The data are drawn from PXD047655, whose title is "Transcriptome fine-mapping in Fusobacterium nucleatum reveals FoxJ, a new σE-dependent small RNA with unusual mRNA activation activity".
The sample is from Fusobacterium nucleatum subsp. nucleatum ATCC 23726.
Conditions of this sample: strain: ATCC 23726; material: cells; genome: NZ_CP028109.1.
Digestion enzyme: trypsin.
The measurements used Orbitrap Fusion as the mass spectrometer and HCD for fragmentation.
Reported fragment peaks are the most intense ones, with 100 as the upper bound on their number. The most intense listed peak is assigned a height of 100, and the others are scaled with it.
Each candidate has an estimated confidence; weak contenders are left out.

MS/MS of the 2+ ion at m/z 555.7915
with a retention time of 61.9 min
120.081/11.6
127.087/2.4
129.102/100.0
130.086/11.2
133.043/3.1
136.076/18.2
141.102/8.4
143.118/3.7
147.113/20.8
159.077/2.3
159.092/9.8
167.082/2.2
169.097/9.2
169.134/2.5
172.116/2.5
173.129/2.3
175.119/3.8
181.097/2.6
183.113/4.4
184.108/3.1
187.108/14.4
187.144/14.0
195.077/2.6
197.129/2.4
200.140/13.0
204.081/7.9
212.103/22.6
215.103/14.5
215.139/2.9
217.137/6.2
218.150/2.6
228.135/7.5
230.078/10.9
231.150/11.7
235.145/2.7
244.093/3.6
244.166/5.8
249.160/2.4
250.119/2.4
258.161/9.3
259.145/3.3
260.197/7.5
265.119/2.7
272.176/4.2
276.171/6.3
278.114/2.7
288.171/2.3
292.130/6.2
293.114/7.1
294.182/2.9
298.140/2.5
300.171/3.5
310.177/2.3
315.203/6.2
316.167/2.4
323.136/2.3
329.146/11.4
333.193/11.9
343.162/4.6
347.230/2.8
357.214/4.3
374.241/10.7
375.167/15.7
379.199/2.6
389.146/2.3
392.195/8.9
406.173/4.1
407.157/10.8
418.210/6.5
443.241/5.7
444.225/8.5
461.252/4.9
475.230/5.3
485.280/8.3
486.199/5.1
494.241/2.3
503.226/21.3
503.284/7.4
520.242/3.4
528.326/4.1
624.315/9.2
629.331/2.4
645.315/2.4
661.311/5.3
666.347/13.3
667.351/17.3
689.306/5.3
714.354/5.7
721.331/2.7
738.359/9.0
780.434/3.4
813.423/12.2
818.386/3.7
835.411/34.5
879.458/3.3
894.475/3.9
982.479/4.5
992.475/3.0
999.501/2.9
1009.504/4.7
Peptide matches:
#1 KFPNYQWK [high, 99%]
Theoretical neutral mass: 1109.5658 Da
Cleavages seen: 7 of 7
Protein match: Putative TIGR01619 family protein (HMPREF0397_0138, D5RAA3)
Position in protein: 121-128
Organism: Fusobacterium nucleatum
Annotated peaks:
147.113  y1
333.193  y2
461.252  y3
624.315  y4
738.359  y5
835.411  y6
418.210  y6++
982.479  y7
276.171  b2
129.102  y1-H2O
130.086  y1-NH3
316.167  y2-NH3
443.241  y3-H2O
444.225  y3-NH3
721.331  y5-NH3
818.386  y6-NH3
258.161  b2-H2O
259.145  b2-NH3
375.167  int. PNY
406.173  int. NYQ
503.226  int. PNYQ
689.306  int. PNYQW
120.081  F immonium
136.076  Y immonium
159.092  W immonium